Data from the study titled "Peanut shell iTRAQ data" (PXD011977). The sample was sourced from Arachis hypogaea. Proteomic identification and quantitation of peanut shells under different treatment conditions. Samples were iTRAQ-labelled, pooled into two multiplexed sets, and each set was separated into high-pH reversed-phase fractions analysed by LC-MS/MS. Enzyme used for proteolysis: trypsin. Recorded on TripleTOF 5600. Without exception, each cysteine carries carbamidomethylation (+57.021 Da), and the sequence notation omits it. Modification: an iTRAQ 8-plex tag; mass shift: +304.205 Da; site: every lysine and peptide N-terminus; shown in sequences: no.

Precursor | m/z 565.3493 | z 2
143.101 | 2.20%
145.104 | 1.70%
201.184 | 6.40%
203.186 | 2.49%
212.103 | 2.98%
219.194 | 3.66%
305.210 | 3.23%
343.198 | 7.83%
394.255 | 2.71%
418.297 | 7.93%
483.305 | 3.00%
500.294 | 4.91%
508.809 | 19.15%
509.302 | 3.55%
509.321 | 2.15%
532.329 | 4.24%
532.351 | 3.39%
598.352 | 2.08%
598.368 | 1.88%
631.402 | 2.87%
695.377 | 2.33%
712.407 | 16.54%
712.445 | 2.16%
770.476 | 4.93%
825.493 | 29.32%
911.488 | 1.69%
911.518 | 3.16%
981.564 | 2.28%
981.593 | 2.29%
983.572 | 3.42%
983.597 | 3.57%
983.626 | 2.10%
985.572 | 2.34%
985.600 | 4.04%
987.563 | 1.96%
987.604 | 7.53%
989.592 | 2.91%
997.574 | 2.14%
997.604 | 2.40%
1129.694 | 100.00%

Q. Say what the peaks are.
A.
ion	m/z
y3	343.20
y5	598.37
y6	712.41
b1	418.30
b3	631.40
b4++	394.26
y6-NH3	695.38
b4-NH3	770.48
b6-NH3	981.56
parent	1129.69
intact tag	305.21

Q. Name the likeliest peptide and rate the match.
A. LNVRPNI
ID confidence: fairly confident, 95%

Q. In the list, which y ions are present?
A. y3, y5 and y6.

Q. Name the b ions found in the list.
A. b1, b3 and b4.

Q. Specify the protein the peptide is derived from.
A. Catalase (Ahy_A08g037744, A0A445BRP0), residues 485 to 491.

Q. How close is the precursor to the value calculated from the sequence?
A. The theoretical m/z is 565.3534, which gives an error of -7.2 ppm.